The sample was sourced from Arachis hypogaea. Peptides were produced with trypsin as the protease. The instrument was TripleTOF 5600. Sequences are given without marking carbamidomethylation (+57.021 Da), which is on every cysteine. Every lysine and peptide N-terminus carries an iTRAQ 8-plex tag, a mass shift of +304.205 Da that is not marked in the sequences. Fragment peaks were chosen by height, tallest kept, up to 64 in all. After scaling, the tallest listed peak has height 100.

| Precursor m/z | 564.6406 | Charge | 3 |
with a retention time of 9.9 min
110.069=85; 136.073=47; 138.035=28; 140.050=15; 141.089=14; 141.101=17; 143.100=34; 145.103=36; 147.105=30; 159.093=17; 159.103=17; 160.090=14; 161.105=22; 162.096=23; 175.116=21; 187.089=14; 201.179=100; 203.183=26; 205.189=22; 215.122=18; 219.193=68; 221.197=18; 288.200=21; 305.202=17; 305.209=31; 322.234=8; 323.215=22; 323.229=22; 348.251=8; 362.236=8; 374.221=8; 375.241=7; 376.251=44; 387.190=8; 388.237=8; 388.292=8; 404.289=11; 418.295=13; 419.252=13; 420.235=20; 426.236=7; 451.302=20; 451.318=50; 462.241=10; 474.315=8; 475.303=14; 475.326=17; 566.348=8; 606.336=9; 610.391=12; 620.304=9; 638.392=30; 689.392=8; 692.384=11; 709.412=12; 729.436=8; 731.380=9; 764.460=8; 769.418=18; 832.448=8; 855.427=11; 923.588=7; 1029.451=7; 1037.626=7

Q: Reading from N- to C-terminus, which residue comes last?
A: K, lysine.

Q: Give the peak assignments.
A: 451.32 [y1+]; 566.35 [y2+]; 462.24 [y5++]; 376.25 [b1+]; 475.33 [b2+]; 638.39 [b3+]; 769.42 [b4+]; 348.25 [a1+]; 610.39 [a3+]; 110.07 [immonium H]; 136.07 [immonium Y]

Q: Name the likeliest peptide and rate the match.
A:
* AVYMHGYDK | 0.98

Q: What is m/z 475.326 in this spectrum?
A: m/z 475.326: b2+, the first 2 residues (AV), charge 1+.

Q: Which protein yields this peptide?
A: Patellin-3 (Ahy_B08g089136, A0A444XWS8), residues 300 to 308; the same sequence is also encoded elsewhere (other genes: 1).